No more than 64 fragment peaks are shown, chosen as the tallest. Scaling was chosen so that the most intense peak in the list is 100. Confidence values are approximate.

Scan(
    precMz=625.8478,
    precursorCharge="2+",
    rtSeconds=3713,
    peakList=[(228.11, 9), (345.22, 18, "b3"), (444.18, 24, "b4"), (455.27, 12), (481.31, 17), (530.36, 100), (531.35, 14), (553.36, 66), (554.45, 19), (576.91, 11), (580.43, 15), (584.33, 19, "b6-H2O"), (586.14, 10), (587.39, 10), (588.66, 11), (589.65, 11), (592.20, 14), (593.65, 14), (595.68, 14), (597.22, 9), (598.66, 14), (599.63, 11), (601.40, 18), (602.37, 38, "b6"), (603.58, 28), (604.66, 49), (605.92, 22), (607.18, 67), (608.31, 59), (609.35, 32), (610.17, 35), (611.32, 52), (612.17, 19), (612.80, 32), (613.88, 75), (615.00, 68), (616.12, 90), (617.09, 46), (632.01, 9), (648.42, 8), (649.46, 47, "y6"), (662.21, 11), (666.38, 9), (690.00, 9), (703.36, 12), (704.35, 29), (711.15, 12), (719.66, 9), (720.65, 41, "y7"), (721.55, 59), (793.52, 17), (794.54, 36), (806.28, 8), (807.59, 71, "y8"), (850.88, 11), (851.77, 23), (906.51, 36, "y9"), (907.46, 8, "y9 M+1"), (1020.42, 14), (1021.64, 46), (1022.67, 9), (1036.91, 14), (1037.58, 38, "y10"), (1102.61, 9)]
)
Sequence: NVMVSALPTNAK(+6)
Certainty: 80%
Other possibilities: anything else (20%)

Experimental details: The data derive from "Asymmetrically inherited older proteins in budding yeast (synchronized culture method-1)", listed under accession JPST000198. Material from Saccharomyces cerevisiae was analysed. Sample conditions: material: daughter cells; treatment: alpha-factor synchronization; time: one cell cycle after G1 release; fraction: fraction 20. Peptides were generated by digestion with trypsin. The spectra were recorded on LTQ Orbitrap. Fragment m/z values are accurate only to about 0.5.